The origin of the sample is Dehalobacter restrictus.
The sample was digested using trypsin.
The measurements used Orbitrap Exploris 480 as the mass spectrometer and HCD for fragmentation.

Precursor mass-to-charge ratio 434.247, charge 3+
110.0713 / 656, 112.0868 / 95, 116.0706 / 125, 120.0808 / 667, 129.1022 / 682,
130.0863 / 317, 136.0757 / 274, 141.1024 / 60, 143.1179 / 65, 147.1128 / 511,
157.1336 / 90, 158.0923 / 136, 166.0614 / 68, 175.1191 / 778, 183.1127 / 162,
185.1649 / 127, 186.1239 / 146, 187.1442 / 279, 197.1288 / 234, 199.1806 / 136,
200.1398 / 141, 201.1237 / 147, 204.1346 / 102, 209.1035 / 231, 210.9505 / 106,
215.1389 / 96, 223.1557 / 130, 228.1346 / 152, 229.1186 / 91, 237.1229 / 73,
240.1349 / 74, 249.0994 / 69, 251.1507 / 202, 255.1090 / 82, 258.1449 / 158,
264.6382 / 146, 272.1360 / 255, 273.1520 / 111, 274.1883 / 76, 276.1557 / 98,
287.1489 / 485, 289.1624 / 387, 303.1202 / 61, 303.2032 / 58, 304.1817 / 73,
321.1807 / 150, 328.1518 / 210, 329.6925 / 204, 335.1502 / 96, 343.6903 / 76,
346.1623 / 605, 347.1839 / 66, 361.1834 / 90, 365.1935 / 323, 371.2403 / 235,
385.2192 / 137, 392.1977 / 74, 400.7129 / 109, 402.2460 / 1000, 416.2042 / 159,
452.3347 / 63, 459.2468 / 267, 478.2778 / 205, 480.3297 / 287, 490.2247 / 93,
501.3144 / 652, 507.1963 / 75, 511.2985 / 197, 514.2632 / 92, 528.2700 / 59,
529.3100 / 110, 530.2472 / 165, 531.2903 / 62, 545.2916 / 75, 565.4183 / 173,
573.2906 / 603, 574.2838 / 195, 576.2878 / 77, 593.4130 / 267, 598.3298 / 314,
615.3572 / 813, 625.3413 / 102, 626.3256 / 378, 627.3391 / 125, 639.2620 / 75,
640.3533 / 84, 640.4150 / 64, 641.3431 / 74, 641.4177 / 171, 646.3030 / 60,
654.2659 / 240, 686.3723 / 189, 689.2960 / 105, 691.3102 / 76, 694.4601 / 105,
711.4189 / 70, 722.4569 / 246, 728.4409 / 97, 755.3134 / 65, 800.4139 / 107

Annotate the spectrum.
402.25 [y3], 615.36 [y5], 175.12 [y1], 110.07 [Imm-H], 501.31 [y4], 346.16 [b3], 573.29 [b5], 287.15 [b5 2+], 289.16 [y2], 365.19 [internal HIN], 598.33 [y5-NH3], 459.25 [b4], 272.14 [y2-NH3], 209.10 [b2], 328.15 [b3-H2O], 478.28 [internal HINI], 251.15 [internal HI], 686.37 [b6], 228.13 [internal IN], 200.14 [internal IN-CO], 385.22 [y3-NH3], 158.09 [y1-NH3], 223.16 [internal HI-CO], 400.71 [b7 2+], 800.41 [b7], 728.44 [y6], 112.09 [Imm-R-NH3], 343.69 [b6 2+], 545.29 [a5], 392.20 [b7-NH3 2+], 711.42 [y6-NH3]

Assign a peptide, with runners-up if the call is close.
1. AHHININVLNR - 99%

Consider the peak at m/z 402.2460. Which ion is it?
Ion y3 is the peak at m/z 402.2460: the last 3 residues (LNR), charge 1+.